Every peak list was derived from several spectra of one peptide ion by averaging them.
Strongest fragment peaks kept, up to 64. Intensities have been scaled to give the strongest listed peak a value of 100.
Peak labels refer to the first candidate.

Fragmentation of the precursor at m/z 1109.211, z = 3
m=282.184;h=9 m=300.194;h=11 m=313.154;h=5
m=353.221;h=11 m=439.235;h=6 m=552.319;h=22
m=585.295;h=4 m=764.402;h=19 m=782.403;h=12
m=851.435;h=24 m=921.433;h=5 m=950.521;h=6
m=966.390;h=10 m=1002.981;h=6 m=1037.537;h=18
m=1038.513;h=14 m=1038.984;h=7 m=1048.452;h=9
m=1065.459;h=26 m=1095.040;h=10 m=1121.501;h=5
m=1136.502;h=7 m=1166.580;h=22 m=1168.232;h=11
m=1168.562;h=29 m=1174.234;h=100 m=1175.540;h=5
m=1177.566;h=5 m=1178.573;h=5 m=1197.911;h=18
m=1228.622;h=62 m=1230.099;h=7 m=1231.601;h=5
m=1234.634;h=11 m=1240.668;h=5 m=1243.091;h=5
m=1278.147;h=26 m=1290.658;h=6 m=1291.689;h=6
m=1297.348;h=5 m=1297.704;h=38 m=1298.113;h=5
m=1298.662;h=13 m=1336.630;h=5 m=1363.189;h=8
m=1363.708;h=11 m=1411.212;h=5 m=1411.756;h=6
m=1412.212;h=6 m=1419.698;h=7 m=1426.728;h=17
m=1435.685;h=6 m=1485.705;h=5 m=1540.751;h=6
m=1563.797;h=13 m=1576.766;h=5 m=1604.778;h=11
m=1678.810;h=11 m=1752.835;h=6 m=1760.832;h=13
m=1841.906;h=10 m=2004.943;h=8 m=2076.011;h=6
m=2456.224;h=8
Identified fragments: 439.24 is y3 +YTR | 552.32 is y4 +I | 764.40 is y6 +PD | 851.44 is y7 +S | 1037.54 is y9 +SV | 1166.58 is y10 +E | 1426.73 is y12 +FI | 1563.80 is y13 +H | 782.40 is y13++ | 1678.81 is y14 +D | 1841.91 is y15 +Y | 2004.94 is y16 +Y | 1002.98 is y16++ | 2076.01 is y17 +A | 1095.04 is y18++ +L | 2456.22 is y21 +PAV | 1228.62 is y21++ | 1278.15 is y22++ +V | 313.15 is b3 +PTN | 1038.51 is b11 | 1435.69 is b27-NH3++
Sequence: PTNGAC[Carbamidomethyl]GIVPAVLAYYDHFIESVSPDIYTR
Match probability: 0.99
Also possible: nothing close
Mods: carbamidomethylation on C6
Chemical formula: C151H225N37O46S
Backbone bonds with an ion: 17 of 29
Taxon: Escherichia coli
Order not shown by the fragments: P1-N3, G4-I8, P10-A11, F19-I20, S22-V23, P25-D26, Y28-R30

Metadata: Sample: Escherichia coli. Fragmentation | HCD.